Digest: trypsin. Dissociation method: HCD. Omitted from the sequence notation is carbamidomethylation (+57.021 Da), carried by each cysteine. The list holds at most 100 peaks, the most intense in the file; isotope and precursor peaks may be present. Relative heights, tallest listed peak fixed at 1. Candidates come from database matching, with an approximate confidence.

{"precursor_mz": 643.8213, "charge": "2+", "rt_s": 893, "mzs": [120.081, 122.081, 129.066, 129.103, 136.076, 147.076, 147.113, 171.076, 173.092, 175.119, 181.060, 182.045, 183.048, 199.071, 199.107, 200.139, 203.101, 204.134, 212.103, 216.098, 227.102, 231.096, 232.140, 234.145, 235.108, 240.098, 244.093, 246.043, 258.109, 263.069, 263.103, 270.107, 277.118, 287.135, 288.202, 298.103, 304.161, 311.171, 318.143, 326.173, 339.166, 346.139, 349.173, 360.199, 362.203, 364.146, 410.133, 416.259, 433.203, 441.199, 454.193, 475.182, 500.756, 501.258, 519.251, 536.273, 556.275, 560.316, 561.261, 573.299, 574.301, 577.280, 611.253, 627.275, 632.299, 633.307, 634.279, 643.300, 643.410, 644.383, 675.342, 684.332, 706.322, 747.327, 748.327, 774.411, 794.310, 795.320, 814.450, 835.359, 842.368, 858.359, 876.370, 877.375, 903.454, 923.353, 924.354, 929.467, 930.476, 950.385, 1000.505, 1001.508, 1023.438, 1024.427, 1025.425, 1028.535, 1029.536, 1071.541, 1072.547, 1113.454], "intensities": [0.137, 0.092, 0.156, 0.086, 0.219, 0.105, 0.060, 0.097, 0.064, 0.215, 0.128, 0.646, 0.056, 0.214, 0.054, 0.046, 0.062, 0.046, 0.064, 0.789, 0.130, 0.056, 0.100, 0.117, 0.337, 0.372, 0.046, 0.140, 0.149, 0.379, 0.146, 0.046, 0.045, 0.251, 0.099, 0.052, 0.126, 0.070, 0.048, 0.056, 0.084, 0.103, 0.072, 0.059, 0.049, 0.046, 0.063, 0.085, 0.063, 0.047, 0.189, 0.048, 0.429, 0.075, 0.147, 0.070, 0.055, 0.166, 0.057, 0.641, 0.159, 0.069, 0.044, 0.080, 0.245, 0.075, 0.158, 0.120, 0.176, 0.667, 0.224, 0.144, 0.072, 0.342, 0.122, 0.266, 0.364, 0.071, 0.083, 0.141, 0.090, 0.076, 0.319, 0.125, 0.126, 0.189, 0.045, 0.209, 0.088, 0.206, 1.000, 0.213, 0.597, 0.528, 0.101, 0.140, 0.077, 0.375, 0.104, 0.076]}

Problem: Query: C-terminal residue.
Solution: Arginine, written R.

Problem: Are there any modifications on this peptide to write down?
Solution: No, none to report.

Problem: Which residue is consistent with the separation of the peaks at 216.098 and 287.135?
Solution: The residue mass of alanine (A) is 71.037, which matches the gap of 71.037.

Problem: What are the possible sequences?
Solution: SQAPEVDTVANR (near certain, 99%)

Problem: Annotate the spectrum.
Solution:
mz,ion
175.119,y1
199.071,b2-NH3
216.098,b2
270.107,b3-NH3
287.135,b3
326.173,internal-PEV
360.199,y3
441.199,internal-PEVD
500.756,y9 2+
501.258,y9 2+ isotope
536.273,y10 2+
560.316,y5
675.342,y6
774.411,y7
903.454,y8
1000.505,y9
1001.508,y9 isotope
1071.541,y10
1072.547,y10 isotope

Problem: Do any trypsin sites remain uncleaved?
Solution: No missed cleavages.

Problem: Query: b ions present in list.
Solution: b2 and b3.

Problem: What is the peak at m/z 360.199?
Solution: At m/z 360.199: y3, corresponding to the last 3 residues (ANR), charge 1+.